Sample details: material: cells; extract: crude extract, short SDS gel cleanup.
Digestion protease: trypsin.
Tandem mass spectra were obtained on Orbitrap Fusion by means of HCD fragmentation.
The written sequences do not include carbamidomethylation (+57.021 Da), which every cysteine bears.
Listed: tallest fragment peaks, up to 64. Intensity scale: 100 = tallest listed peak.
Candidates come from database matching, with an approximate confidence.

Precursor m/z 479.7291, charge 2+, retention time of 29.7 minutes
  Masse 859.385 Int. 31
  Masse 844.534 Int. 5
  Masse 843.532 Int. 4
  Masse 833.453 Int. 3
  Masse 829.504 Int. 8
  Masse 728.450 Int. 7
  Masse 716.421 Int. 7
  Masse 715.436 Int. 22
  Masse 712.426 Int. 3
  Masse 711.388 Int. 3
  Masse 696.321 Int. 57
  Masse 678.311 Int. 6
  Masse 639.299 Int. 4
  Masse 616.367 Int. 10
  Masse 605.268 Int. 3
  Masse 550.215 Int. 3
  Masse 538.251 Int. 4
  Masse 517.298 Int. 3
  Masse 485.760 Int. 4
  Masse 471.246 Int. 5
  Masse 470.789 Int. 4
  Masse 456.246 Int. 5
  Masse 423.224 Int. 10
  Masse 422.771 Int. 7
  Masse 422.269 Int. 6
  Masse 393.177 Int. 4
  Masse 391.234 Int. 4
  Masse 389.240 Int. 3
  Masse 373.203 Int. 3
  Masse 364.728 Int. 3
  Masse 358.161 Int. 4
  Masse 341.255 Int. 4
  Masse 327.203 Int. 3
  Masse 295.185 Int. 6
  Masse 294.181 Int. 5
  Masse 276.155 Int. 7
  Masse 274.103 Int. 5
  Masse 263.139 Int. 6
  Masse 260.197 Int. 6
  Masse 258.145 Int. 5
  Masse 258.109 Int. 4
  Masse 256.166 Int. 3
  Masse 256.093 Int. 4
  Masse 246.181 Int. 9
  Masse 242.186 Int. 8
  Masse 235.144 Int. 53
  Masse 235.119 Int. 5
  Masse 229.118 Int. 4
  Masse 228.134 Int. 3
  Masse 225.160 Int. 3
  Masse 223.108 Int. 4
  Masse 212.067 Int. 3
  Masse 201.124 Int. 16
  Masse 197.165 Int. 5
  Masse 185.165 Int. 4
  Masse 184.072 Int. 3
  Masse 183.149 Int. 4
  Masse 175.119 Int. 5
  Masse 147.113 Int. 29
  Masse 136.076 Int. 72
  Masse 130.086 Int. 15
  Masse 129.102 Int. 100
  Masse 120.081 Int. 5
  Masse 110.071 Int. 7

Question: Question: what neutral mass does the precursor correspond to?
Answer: 957.444 Da. Working: subtract the proton mass 1.00728 from the m/z, then multiply by 2.

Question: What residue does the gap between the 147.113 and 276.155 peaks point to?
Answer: The spacing of 129.042 matches glutamate (E), whose residue mass is 129.043.

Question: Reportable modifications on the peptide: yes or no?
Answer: No modifications to list.

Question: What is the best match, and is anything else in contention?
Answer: VYGTDFEK, probability 99%

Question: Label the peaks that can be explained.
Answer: 120.08 -> imm F, 129.10 -> y1-18, 130.09 -> y1-17, 136.08 -> imm Y, 147.11 -> y1, 235.14 -> a2, 256.09 -> internal GTD-18, 258.15 -> y2-18, 263.14 -> b2, 274.10 -> internal GTD, 276.16 -> y2, 423.22 -> y3, 538.25 -> y4, 639.30 -> y5, 678.31 -> y6-18, 696.32 -> y6, 859.39 -> y7

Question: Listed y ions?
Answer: y1, y2, y3, y4, y5, y6 and y7.

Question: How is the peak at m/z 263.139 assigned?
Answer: It is b2 at m/z 263.139: the first 2 residues (VY), charge 1+.

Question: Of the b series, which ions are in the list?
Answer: b2.